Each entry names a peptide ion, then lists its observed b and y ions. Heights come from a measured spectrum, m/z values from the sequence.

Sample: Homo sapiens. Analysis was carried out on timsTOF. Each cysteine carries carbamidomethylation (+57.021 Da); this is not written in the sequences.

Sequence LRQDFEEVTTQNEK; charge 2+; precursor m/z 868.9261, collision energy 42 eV
(390.198,82)[y3]  (513.278,72)[b4]  (619.305,77)[y5]  (660.346,45)[b5]  (720.352,100)[y6]  (789.389,35)[b6]
(1017.500,70)[b8]  (1219.595,42)[b10]  (1224.574,58)[y10]  (1347.654,28)[b11]  (1590.740,28)[b13]

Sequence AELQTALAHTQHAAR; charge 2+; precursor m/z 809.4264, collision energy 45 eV
(201.087,59)[b2]  (314.171,53)[b3]  (442.230,72)[b4]  (454.252,14)[y4]  (543.277,31)[b5]  (582.311,49)[y5]
(614.314,38)[b6]  (683.358,100)[y6]  (727.398,45)[b7]  (820.417,64)[y7]  (891.454,26)[y8]  (935.495,28)[b9]
(1004.538,23)[y9]  (1036.542,7)[b10]  (1075.576,32)[y10]  (1176.623,33)[y11]

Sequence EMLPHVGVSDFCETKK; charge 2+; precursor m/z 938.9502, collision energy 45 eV
(261.090,43)[b2]  (374.174,100)[b3]  (376.255,94)[y3]  (707.354,98)[b6]  (812.397,56)[y6]  (863.444,82)[b8]
(1065.503,27)[b10]  (1113.525,49)[y9]  (1170.546,34)[y10]  (1269.614,68)[y11]  (1406.673,49)[y12]  (1503.726,17)[y13]

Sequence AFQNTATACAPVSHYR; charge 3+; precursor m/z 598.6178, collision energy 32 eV
(238.124,31)[y3^2+]  (338.182,20)[y2]  (379.701,34)[y6^2+]  (461.214,16)[b4]  (475.241,26)[y3]  (495.235,26)[y8^2+]
(530.753,23)[y9^2+]  (562.262,12)[b5]  (562.273,46)[y4]  (581.277,15)[y10^2+]  (616.796,17)[y11^2+]  (633.299,19)[b6]
(661.342,18)[y5]  (667.320,19)[y12^2+]  (724.341,22)[y13^2+]  (734.347,15)[b7]  (758.394,100)[y6]  (805.384,21)[b8]
(829.432,41)[y7]  (989.462,75)[y8]  (1036.452,13)[b10]  (1060.499,4)[y9]  (1133.504,9)[b11]  (1161.547,17)[y10]
(1232.573,6)[b12]